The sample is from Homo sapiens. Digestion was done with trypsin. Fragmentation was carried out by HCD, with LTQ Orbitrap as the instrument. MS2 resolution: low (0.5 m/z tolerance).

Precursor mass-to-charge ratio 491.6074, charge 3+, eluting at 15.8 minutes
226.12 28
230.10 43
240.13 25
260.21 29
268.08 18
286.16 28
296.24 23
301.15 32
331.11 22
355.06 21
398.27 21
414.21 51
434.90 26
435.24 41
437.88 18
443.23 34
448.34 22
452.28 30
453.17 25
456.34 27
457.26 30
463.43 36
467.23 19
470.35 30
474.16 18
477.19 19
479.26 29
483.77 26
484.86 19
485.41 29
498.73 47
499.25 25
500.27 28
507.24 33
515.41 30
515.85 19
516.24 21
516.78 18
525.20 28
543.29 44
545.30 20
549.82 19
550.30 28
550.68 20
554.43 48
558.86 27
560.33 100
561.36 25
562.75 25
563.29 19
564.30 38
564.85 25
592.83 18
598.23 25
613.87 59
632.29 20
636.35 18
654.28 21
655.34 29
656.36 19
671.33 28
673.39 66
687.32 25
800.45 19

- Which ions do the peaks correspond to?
    260.21 y_2
  230.10 y_4²⁺
  560.33 y_5
  673.39 y_6
  286.16 b_2
  414.21 b_3
  543.29 b_4
  671.33 b_5
  800.45 b_6
  457.26 b_7²⁺
  443.23 b_11³⁺
  654.28 b_5-NH3
  561.36 y_5+i

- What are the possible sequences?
    ERKEQELTQAIK (secure)

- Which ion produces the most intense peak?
  Peak m/z 560.33 -> y_5: the last 5 residues (TQAIK), charge 1+.